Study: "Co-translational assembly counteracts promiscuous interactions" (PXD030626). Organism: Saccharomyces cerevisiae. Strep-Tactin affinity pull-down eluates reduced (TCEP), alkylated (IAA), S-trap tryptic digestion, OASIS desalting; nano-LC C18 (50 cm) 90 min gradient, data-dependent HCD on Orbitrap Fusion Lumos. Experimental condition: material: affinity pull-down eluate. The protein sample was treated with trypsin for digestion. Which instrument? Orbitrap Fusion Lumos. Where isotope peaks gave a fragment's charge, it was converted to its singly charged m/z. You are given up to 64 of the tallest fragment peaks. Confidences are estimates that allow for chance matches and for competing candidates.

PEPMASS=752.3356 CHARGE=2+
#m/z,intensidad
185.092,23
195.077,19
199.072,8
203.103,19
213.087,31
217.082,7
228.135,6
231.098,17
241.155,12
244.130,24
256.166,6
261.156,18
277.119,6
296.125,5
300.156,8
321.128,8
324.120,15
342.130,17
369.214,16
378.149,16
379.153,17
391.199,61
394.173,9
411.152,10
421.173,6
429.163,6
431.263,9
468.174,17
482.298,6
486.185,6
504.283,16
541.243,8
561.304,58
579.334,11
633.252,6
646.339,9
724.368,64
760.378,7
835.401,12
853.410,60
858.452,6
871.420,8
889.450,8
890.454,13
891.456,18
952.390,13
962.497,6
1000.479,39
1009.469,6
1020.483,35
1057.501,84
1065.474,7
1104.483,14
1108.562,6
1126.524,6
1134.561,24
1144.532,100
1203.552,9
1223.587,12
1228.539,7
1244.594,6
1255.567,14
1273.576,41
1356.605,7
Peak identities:
244.130  y2 +D(-18.01)K
391.199  y3 +F
504.283  y4 +L
561.304  y5 +G
724.368  y6 +Y
853.410  y7 +E
1000.479  y8 +F
1057.501  y9 +G
1144.532  y10 +S
1273.576  y11 +E
231.098  b2 +ET
835.401  y7-H2O
1126.524  y10-H2O
1255.567  y11-H2O
1356.605  y12-H2O
213.087  b2-H2O
342.130  b3-H2O
429.163  b4-H2O
486.185  b5-H2O
633.252  b6-H2O
203.103  a2
199.072  int(ES-H2O)
217.082  int(ES)
277.119  int(FE)
421.173  int(ESGF)
Candidate peptides: {"ETESGFEYGLFD(-18.01)K": "90%"}
PTMs: dehydration on D12
Monoisotopic mass: 1502.6565 Da
Precursor error: +0.1 ppm
Backbone bonds with an ion: 10 of 12
From protein: Acetyl-CoA carboxylase (ACC1, Q00955)
Location: 1851-1863
Species: Saccharomyces cerevisiae
Neutral mass: 1502.657 Da